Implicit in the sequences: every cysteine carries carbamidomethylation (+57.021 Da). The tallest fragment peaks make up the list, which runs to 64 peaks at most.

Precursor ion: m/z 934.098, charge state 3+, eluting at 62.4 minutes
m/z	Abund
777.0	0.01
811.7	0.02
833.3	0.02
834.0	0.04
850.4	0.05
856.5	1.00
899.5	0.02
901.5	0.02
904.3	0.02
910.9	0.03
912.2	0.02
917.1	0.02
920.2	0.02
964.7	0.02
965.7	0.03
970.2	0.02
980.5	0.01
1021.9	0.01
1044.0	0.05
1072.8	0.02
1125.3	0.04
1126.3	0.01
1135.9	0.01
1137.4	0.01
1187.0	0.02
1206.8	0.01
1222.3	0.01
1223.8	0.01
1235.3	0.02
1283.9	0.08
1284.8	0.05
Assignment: AYPGYYFTGDGAHRTEGGYYQITGR, probability 0.90
PTMs: none | Molecular formula: C127H174N34O39 | Matched intensity: 62% | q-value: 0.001 | Stretches of unproven order: A1-Y2, P3-R25
Peak annotations: y23^3 = 856.5 | y23^2 = 1283.9

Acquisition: The runs appear to be MaxQuant result tables from an Orbitrap Elite acquisition labelled 'Sol', possibly a soluble fraction, numbered 2 to 6. Peptides were generated by digestion with trypsin. Low-resolution MS/MS; allow 0.5 m/z on fragment masses.